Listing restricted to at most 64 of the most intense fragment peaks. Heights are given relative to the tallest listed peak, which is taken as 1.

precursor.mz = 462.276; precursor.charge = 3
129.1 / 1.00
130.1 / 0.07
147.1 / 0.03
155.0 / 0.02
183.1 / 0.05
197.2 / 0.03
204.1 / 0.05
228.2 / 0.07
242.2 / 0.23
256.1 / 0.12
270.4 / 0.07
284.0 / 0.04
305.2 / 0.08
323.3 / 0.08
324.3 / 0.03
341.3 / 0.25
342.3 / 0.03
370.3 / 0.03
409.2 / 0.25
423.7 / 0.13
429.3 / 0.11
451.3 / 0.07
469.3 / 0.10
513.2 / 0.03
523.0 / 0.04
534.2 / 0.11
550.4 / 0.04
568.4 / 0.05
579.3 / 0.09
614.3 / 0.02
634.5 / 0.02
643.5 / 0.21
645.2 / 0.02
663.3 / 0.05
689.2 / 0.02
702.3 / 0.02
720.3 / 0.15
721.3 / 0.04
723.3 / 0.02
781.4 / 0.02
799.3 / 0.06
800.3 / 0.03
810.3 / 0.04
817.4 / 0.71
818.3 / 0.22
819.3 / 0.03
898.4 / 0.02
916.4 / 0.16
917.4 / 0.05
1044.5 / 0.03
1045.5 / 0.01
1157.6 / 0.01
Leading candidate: VKLKVPGETQTGK (99%)
Mods: none
Molecular formula: C61H109N17O19
Monoisotopic mass: 1383.8086 Da
Matched intensity: 77%
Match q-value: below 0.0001
Measured neutral mass: 1383.806 Da
Marked peaks:
129.1 / 1.00 "y1-H2O"
130.1 / 0.07 "n/a"
147.1 / 0.03 "y1"
155.0 / 0.02 "n/a"
183.1 / 0.05 "n/a"
197.2 / 0.03 "n/a"
204.1 / 0.05 "y2"
228.2 / 0.07 "b2"
242.2 / 0.23 "n/a"
256.1 / 0.12 "n/a"
270.4 / 0.07 "n/a"
284.0 / 0.04 "n/a"
305.2 / 0.08 "y3"
323.3 / 0.08 "n/a"
324.3 / 0.03 "n/a"
341.3 / 0.25 "b3"
342.3 / 0.03 "n/a"
370.3 / 0.03 "n/a"
409.2 / 0.25 "y8 2+"
423.7 / 0.13 "n/a"
429.3 / 0.11 "y12 3+"
451.3 / 0.07 "b4-H2O"
469.3 / 0.10 "b4"
513.2 / 0.03 "n/a"
523.0 / 0.04 "y10 2+"
534.2 / 0.11 "y5"
550.4 / 0.04 "b5-H2O"
568.4 / 0.05 "b5"
579.3 / 0.09 "y11 2+"
614.3 / 0.02 "n/a"
634.5 / 0.02 "y12-H2O 2+"
643.5 / 0.21 "y12 2+"
645.2 / 0.02 "n/a"
663.3 / 0.05 "y6"
689.2 / 0.02 "n/a"
702.3 / 0.02 "n/a"
720.3 / 0.15 "y7"
721.3 / 0.04 "y7 13C"
723.3 / 0.02 "n/a"
781.4 / 0.02 "n/a"
799.3 / 0.06 "y8-H2O"
800.3 / 0.03 "n/a"
810.3 / 0.04 "n/a"
817.4 / 0.71 "y8"
818.3 / 0.22 "y8 13C"
819.3 / 0.03 "n/a"
898.4 / 0.02 "n/a"
916.4 / 0.16 "y9"
917.4 / 0.05 "y9 13C"
1044.5 / 0.03 "y10"
1045.5 / 0.01 "y10 13C"
1157.6 / 0.01 "y11"

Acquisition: Digest: trypsin. Precursors were fragmented using HCD; instrument: Orbitrap Fusion. Fragment m/z values are accurate only to about 0.5.